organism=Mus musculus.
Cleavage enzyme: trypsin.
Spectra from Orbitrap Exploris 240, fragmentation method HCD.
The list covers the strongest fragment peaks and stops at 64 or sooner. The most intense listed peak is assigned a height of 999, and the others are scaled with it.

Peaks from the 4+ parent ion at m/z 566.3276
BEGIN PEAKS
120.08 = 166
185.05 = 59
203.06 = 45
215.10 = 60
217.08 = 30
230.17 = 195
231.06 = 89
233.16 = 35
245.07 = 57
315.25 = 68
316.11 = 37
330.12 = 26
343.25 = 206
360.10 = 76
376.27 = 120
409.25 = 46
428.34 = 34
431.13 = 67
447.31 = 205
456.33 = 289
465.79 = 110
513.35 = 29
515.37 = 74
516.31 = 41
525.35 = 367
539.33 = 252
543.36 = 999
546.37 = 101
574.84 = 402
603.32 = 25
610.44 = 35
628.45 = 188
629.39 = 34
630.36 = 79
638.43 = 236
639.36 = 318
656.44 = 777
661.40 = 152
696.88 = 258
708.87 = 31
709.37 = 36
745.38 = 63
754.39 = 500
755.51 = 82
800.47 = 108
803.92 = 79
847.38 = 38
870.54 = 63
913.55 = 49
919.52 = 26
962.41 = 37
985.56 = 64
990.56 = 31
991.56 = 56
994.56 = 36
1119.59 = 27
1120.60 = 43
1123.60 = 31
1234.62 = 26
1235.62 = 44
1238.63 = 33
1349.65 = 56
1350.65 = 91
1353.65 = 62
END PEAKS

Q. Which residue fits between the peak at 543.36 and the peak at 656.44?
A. A gap of 113.08 fits leucine or isoleucine (L/I), residue mass 113.08.

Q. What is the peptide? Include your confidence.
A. [TMT6plex]-LLSLVDDEAFIRDVAK[TMT6plex] (very high)

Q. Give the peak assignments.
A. F immonium (120.08) | int(DD-28) (203.06) | int(VD) (215.10) | int(DE-28) (217.08) | whole tag (230.17) | int(DD) (231.06) | int(DE) (245.07) | a1 (315.25) | int(DEA) (316.11) | int(VDD) (330.12) | b1 (343.25) | int(DDE) (360.10) | y1 (376.27) | y5^2 (409.25) | a2 (428.34) | int(DDEA) (431.13) | y2 (447.31) | b2 (456.33) | y6^2 (465.79) | a3 (515.37) | b3-18 (525.35) | y7^2 (539.33) | b3 (543.36) | y3 (546.37) | y8^2 (574.84) | a4 (628.45) | y9-18^2 (630.36) | b4-18 (638.43) | y9^2 (639.36) | b4 (656.44) | y4 (661.40) | y10^2 (696.88) | y11-18^2 (745.38) | y11^2 (754.39) | b5 (755.51) | y5-17 (800.47) | y12^2 (803.92) | b6 (870.54) | y6-17 (913.55) | b7 (985.56)

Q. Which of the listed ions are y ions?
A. y1, y2, y3, y4, y5, y6, y7, y8, y9, y10, y11 and y12.